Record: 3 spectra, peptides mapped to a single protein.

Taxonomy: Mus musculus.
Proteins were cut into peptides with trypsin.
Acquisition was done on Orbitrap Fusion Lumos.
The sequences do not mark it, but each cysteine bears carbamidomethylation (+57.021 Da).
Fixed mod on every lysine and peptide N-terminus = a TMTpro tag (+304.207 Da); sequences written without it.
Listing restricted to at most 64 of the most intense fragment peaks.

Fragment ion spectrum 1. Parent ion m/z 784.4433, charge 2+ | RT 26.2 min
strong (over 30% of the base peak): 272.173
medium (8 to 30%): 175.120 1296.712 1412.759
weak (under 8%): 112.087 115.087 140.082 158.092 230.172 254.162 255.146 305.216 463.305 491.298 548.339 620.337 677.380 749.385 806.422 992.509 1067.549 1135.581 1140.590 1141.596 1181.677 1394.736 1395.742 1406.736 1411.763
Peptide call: WEEKDPR
Conf.: 99%
Peak labels:
175.120,y1
272.173,y2
491.298,b1
620.337,b2
749.385,b3
1181.677,b4
1296.712,b5
158.092,y1-NH3
254.162,y2-H2O
255.146,y2-NH3
463.305,a1
548.339,KD internal
677.380,EKD internal
806.422,EEKD internal
112.087,immonium R-NH3
305.216,intact tag

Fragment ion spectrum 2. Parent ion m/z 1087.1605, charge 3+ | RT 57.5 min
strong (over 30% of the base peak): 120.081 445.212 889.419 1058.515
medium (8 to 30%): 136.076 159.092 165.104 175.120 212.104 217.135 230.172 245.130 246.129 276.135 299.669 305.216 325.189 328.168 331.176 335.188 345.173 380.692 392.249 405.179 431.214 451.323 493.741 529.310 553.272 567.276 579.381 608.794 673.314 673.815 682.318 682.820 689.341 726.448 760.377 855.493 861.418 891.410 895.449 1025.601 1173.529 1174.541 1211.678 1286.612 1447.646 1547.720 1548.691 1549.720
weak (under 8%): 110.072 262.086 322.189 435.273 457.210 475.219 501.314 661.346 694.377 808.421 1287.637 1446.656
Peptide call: SHCAEPFTEYWTCLDYSNMQLFR
Conf.: 99%
Peak labels:
175.120,y1
322.189,y2
435.273,y3
694.377,y5
808.421,y6
895.449,y7
1058.515,y8
1173.529,y9
1286.612,y10
1446.656,y11
1547.720,y12
392.249,b1
529.310,b2
689.341,b3
345.173,b3++
760.377,b4
380.692,b4++
889.419,b5
445.212,b5++
493.741,b6++
567.276,b7++
682.318,b9++
608.794,b8-H2O++
673.314,b9-H2O++
501.314,a2
661.346,a3
217.135,PF-CO internal
245.130,PF internal
262.086,TC internal
475.219,EPFT internal
110.072,immonium H
120.081,immonium F
136.076,immonium Y
159.092,immonium W
305.216,intact tag
673.815,b9-H2O++ iso1
682.820,b9++ iso1
1174.541,y9 iso1

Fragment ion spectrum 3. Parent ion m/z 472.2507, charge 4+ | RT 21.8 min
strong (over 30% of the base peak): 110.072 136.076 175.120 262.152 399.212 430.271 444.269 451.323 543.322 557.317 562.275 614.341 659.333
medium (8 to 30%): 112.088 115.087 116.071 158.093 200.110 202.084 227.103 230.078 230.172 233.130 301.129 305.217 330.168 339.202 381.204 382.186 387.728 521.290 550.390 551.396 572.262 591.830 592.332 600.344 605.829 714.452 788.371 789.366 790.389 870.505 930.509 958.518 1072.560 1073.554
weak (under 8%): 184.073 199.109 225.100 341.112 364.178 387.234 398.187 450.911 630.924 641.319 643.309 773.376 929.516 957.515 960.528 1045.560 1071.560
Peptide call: TDRPLPENPYHSR
Conf.: 90%
Peak labels:
175.120,y1
262.152,y2
399.212,y3
200.110,y3++
562.275,y4
659.333,y5
330.168,y5++
773.376,y6
521.290,b2
339.202,b3++
387.728,b4++
444.269,b5++
557.317,b7++
614.341,b8++
158.093,y1-NH3
381.204,y3-H2O
382.186,y3-NH3
641.319,y5-H2O
870.505,b5-NH3
605.829,b8-NH3++
199.109,PE-CO internal
225.100,HS internal
227.103,PE internal
301.129,YH internal
398.187,PYH internal
110.072,immonium H
112.088,immonium R-NH3
136.076,immonium Y
305.217,intact tag

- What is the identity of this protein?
  NADH dehydrogenase [ubiquinone] 1 alpha subcomplex subunit 8 (Ndufa8, Q9DCJ5).

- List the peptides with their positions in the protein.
  WEEKDPR (48-54), SHCAEPFTEYWTCLDYSNMQLFR (76-98), TDRPLPENPYHSR (133-145).

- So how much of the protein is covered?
  Coverage by residue: 43 of 172 (25%).